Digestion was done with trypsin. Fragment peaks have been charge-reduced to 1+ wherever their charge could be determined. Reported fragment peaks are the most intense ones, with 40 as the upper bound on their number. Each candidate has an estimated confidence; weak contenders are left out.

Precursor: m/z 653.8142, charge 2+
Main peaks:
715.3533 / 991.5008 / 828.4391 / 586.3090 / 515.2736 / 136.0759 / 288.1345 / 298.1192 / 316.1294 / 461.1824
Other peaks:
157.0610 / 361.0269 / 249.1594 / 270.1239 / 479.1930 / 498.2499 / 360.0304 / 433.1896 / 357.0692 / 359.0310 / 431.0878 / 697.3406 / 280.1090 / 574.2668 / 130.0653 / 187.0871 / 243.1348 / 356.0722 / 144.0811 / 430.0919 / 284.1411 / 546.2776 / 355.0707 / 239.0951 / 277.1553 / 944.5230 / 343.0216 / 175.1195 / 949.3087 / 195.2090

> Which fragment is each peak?
y(1) = 175.1195, y(4) = 515.2736, y(5) = 586.3090, y(6) = 715.3533, y(7) = 828.4391, y(8) = 991.5008, b(2) = 316.1294, b(3) = 479.1930, y(4)-NH3 = 498.2499, y(6)-H2O = 697.3406, b(2)-H2O = 298.1192, b(3)-H2O = 461.1824, b(4)-H2O = 574.2668, a(2) = 288.1345, int IE = 243.1348, int YI-CO = 249.1594, int YI = 277.1553, int PW = 284.1411, Y immonium = 136.0759

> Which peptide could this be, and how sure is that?
EWYIEAPWGR 99%

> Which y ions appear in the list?
y1, y4, y5, y6, y7 and y8.

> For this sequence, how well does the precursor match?
The error is -0.3 ppm relative to the theoretical m/z of 653.8144.

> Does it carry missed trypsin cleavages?
Missed cleavages: none.